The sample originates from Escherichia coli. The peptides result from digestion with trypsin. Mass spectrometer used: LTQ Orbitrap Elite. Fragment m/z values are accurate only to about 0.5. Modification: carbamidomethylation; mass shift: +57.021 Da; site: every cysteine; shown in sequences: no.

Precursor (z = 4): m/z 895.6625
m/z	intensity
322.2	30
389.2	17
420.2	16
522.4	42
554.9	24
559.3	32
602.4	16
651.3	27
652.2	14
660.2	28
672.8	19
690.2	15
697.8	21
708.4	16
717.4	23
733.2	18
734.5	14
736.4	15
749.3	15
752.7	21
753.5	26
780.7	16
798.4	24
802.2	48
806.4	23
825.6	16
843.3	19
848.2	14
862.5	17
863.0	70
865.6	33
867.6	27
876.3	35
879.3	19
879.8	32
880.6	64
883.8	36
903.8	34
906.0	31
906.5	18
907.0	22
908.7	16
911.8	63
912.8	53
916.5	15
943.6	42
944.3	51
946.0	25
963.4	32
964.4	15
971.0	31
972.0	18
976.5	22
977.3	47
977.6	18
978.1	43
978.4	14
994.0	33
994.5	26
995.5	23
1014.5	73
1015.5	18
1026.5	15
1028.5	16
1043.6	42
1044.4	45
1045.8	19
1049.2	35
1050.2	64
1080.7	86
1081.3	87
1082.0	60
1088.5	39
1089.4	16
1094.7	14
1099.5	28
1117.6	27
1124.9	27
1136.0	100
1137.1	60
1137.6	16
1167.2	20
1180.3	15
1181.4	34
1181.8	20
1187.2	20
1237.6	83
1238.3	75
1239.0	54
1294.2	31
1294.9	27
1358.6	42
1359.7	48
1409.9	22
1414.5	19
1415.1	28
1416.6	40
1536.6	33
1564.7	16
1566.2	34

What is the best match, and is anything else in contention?
HNPEFTMMELYMAYADYHDLIELTESLFR
P(correct): 99%

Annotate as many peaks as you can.
  322.2 y2
  522.4 y4
  651.3 y5
  865.6 y7
  994.5 y8
  876.3 y14++
  911.8 y15++
  1028.5 y17++
  908.7 y22+++
  1117.6 b9
  559.3 b9++
  798.4 b13++
  879.8 b14++
  749.3 b18+++
  1180.3 b19++
  863.0 b21+++
  906.0 b22+++
  1415.1 b23++
  943.6 b23+++
  977.3 b24+++
  1136.0 b28+++
  976.5 y8-H2O
  708.4 b6-H2O
  1099.5 b9-H2O
  652.2 y5 M+1

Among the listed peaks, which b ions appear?
b9, b13, b14, b18, b19, b21, b22, b23, b24 and b28.